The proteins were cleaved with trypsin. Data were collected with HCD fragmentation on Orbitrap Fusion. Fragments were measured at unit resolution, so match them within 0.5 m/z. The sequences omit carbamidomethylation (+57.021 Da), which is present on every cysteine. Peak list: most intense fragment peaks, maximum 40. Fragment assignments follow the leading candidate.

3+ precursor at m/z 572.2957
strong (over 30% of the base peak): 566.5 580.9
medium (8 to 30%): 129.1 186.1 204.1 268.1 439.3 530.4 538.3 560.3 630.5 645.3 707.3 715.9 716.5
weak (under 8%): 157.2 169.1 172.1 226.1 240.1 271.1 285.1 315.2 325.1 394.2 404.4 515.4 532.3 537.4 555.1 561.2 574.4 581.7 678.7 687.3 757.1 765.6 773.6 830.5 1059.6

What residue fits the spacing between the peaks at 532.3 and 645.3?
Difference 113.0, in line with leucine or isoleucine (L/I) (residue mass 113.1).

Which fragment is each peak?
[(129.1, "y1-H2O"), (169.1, "b2-NH3"), (186.1, "b2"), (204.1, "y2"), (268.1, "b3-NH3"), (285.1, "b3"), (315.2, "y3-H2O"), (325.1, "b4-NH3"), (530.4, "y10²⁺"), (532.3, "y5"), (538.3, "b6-NH3"), (566.5, "precursor-H2O³⁺"), (580.9, "y11²⁺"), (630.5, "y12²⁺"), (645.3, "y6"), (687.3, "y13²⁺"), (707.3, "y14-NH3²⁺ or y14-H2O²⁺"), (715.9, "y14²⁺"), (765.6, "y15²⁺"), (1059.6, "y10")]

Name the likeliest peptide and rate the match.
QGVGNVTGNDKLQAEGK
ID confidence: confident, 99%

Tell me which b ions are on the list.
b2 and b3.

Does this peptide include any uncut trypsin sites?
Uncut after K11; total 1.